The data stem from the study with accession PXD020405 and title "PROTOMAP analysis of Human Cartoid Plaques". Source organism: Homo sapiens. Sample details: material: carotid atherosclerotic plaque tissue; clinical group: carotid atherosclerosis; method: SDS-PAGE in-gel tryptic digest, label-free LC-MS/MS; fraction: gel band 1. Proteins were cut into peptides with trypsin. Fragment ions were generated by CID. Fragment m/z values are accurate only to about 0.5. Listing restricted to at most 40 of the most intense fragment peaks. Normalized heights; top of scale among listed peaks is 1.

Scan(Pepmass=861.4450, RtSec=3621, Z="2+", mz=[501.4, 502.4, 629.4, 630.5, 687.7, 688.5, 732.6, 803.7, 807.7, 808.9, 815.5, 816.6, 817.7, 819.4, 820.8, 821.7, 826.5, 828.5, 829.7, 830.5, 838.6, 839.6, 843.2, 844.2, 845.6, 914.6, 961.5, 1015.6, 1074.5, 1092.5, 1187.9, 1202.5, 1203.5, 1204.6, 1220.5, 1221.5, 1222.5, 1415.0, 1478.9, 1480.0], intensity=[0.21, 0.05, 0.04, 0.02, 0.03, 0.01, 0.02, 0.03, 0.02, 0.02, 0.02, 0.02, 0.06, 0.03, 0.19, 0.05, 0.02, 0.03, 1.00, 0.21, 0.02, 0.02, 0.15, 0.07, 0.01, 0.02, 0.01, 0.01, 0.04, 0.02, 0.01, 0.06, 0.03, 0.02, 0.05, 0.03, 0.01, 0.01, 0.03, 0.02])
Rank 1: RSQTVSAIATTAM[Oxidation]GSPK
Chance of being right: 90%
Molecular formula: C70H124N22O26S; Mass error: -1.4 ppm; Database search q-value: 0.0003; Protein's organism: Homo sapiens; Precursor neutral mass: 1720.875 Da
Marked peaks:
843.2	b8
844.2	b8 iso1
826.5	b8-NH3
914.6	b9
1015.6	b10